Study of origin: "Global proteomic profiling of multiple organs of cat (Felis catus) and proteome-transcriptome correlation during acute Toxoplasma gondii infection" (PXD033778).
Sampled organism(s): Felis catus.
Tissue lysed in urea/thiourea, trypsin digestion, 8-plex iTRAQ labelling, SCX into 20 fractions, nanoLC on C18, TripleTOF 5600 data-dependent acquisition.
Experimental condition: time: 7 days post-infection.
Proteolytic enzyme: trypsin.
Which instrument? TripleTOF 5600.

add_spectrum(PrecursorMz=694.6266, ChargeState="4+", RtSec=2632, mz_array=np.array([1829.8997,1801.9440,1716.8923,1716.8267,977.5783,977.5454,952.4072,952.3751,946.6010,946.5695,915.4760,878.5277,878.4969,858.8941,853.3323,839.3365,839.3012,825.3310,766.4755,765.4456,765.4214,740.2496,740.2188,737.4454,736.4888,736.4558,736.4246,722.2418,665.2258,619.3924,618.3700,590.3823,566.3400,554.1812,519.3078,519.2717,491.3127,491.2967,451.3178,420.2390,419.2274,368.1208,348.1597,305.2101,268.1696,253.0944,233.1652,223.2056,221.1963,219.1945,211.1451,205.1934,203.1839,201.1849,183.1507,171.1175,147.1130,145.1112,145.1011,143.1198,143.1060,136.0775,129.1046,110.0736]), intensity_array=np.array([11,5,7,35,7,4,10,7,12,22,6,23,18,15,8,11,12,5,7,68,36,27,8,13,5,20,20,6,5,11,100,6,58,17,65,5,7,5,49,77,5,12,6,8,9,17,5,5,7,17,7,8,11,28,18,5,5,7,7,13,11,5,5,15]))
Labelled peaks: 451.3178: y1 | 566.3400: y2 | 736.4558: y4 | 946.6010: y6 | 519.2717: y11³⁺ | 420.2390: b1 | 519.3078: b2 | 618.3700: b3 | 765.4456: b4 | 878.5277: b5 | 977.5783: b6 | 1716.8267: b13 | 1829.8997: b14 | 915.4760: b14²⁺ | 491.3127: a2 | 590.3823: a3 | 737.4454: a4 | 183.1507: internal-IP-CO | 211.1451: internal-IP | 253.0944: internal-DH | 368.1208: internal-DHD | 110.0736: immonium H | 305.2101: cleaved tag
Potential peptides:
  (+304.21)-DVVFIVGEGEDHDIPIGIDK(+304.21) 99%
Modifications: an iTRAQ 8-plex tag on the N-terminus and an iTRAQ 8-plex tag on K20
Molecular formula: C111[13C]14H199N29[15N]2O39
Precursor mass error: -6.4 ppm
Protein: peptidylprolyl isomerase (FKBP5, A0ABI7ZQD1)
Organism: Felis catus
Precursor neutral mass: 2774.477 Da